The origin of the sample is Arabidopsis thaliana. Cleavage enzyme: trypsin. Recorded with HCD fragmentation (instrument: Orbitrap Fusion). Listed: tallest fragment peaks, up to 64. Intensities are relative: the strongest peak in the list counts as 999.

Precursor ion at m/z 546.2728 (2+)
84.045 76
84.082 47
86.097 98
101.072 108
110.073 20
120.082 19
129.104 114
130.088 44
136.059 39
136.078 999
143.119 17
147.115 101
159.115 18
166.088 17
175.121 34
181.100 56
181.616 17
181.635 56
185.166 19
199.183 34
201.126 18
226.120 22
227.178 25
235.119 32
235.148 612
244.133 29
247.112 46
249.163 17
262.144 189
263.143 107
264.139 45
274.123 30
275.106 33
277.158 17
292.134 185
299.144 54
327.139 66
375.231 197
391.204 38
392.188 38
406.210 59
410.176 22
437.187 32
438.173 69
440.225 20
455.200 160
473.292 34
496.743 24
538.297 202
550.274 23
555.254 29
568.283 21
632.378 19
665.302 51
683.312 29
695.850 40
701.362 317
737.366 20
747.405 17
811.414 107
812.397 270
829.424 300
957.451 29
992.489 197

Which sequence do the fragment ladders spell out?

The precursor ion at m/z 546.2728 carries charge 2+, so its neutral mass is 1090.531 Da.

y series, C-terminal end first, starting from the mass of water plus a proton (19.018):
y1 147.115: +128.097 = K
y2 262.144: +115.029 = D
y3 375.231: +113.087 = L/I
y4 538.297: +163.066 = Y
y5 701.362: +163.065 = Y
y6 829.424: +128.062 = Q
y7 992.489: +163.065 = Y
Step from the final y ion to the whole peptide (MH+): 99.05 = V

Reading from the N-terminal end, the b series starts at a proton (1.007):
b2 263.143: +262.136 = maybe V + Y; order not shown
b3 391.204: +128.061 = Q

The match is VYQYYLDK (calculated mass 1090.534 Da). The masses do not tell L from I, so that choice is not read from the ladders.

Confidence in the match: 99%
Matched peaks:
- 136.078: imm(Y)
- 235.148: a2
- 701.362: y5
- 829.424: y6
- 538.297: y4
- 375.231: y3
- 992.489: y7
- 262.144: y2
- 292.134: int. YQ
- 455.200: int. YQY
- 129.104: y1-H2O
- 101.072: imm(Q)
- 811.414: y6-H2O
- 263.143: b2
- 147.115: y1
- 86.097: imm(L/I)
- 84.045: imm(Q-NH3)
- 327.139: int. YY
- 406.210: y6-H2O 2+
- 299.144: int. YY-CO
- 84.082: imm(K-NH3)
- 264.139: int. YQ-CO
- 130.088: y1-NH3
- 391.204: b3
- 392.188: int. YLD
- 244.133: y2-H2O
- 555.254: int. YYLD
- 496.743: y7 2+
- 568.283: int. QYYL
- 440.225: int. YYL
- 249.163: int. YL-CO
- 277.158: int. YL